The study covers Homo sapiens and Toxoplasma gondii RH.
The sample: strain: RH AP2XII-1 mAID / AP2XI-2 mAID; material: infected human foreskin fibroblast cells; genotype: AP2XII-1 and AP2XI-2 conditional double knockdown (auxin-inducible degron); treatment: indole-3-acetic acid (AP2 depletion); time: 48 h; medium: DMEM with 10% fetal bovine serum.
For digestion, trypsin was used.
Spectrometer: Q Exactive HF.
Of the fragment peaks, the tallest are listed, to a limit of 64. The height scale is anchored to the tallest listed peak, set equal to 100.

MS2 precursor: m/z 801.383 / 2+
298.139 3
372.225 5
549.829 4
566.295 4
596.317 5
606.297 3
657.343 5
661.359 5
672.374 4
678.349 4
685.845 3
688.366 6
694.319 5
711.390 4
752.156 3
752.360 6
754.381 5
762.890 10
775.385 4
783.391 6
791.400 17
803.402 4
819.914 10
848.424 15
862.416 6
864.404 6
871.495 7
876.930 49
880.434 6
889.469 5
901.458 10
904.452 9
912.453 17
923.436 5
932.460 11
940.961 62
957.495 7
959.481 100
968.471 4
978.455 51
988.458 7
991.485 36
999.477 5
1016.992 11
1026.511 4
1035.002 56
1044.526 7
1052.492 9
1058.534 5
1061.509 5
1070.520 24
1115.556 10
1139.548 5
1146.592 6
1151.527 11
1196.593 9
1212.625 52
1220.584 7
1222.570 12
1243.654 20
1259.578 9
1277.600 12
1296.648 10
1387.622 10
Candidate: TLGASGHPAEDDYIR - high
Modified residues: none
Share of listed intensity explained: 10%
Backbone bonds with an ion: 4 of 14
Order not fixed by the main ion series: T1-L2, G3-A4, S5-H7, P8-D11, D12-R15
Labelled peaks:
mz,ion
978.455,y8
1387.622,y13
1259.578,y11
694.319,y13^2
566.295,y4
606.297,b7-18